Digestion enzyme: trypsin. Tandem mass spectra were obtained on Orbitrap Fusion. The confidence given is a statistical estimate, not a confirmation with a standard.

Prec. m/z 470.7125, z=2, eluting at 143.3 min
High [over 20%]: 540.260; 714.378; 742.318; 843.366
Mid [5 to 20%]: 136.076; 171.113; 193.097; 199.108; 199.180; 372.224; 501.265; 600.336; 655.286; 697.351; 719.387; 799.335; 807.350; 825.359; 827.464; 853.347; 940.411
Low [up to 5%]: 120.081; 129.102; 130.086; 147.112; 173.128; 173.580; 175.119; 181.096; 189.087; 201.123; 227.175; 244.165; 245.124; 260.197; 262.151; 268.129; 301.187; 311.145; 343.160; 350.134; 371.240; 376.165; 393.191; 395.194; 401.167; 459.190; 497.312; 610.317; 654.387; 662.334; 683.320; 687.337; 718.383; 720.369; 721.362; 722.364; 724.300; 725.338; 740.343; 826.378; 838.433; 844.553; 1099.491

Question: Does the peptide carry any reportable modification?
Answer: None.

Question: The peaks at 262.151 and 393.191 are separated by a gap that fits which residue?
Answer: The gap amounts to 131.040; the matching residue is methionine (M) at residue mass 131.040.

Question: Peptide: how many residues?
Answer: Residue count: 8.

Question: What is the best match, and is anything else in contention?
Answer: PTSDFMSR
Chance of being right: 0.99
Alternatives: none in contention

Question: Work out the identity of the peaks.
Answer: 120.081 Imm-F, 171.113 a2, 175.119 y1, 181.096 b2-18, 189.087 int(TS), 199.108 b2, 245.124 y2-17, 262.151 y2, 268.129 b3-18, 350.134 int(SDF), 376.165 y3-17, 393.191 y3, 401.167 b4, 540.260 y4, 655.286 y5, 742.318 y6, 825.359 y7-18, 843.366 y7

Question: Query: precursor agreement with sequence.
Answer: Calculated m/z: 470.7133; error: -1.7 ppm.

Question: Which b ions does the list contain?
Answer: b2 and b4.

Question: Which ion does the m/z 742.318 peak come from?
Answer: The ion y6 accounts for m/z 742.318: the last 6 residues (SDFMSR), charge 1+.